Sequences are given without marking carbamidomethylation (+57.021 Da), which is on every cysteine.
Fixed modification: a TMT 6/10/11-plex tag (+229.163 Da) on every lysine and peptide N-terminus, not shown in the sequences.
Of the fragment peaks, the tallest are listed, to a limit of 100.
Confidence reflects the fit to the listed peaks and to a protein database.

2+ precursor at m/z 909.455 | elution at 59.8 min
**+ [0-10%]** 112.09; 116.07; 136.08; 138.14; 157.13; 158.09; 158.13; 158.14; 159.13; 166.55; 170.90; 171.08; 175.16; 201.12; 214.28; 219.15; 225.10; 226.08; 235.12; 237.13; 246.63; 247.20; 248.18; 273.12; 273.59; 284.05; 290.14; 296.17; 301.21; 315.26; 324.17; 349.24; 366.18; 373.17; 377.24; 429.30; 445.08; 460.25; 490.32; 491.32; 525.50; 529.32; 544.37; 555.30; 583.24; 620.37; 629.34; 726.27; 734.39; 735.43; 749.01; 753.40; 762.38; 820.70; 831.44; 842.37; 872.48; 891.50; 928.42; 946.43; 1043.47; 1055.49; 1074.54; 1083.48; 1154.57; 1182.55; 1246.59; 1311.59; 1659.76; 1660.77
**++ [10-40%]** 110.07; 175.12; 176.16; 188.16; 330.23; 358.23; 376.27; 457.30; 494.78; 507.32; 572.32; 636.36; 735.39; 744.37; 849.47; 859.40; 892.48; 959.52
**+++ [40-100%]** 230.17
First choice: QVDGDN(deam)SHVEMK, 99%
Modified residues: deamidation on N6 | Molecular formula: C70[13C]8H126N18[15N]2O27S | Calculated mass: 1816.9031 Da | Backbone bonds with an ion: 11 of 11 | From protein: Transferrin receptor protein 1 (TFRC, P02786) | Protein positions: 28-39 | Organism: Homo sapiens | Residues whose order the peaks leave open: none
Matched peaks: 110.07 H immonium | 225.10 SH internal | 230.17 intact tag | 237.13 HV internal | 324.17 SHV internal | 330.23 a1 | 358.23 b1 | 366.18 HVE internal | 376.27 y1 | 429.30 a2 | 457.30 b2 | 507.32 y2 | 555.30 b3-17 | 572.32 b3 | 629.34 b4 | 636.36 y3 | 735.43 y4 | 744.37 b5 | 842.37 b6-17 | 859.40 b6 | 872.48 y5 | 928.42 b7-18 | 946.43 b7 | 959.52 y6 | 1055.49 a8 | 1074.54 y7 | 1083.48 b8 | 1154.57 a9 | 1182.55 b9 | 1246.59 y9 | 1311.59 b10

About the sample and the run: Biological source: Homo sapiens. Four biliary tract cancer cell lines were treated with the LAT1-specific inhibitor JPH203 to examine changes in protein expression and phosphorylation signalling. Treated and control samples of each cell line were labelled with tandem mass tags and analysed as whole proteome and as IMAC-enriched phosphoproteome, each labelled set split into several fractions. Sample conditions: strain: KKU-100; material: biliary tract cancer cells; extract: whole proteome. Peptides were generated by digestion with trypsin. Run on Q Exactive.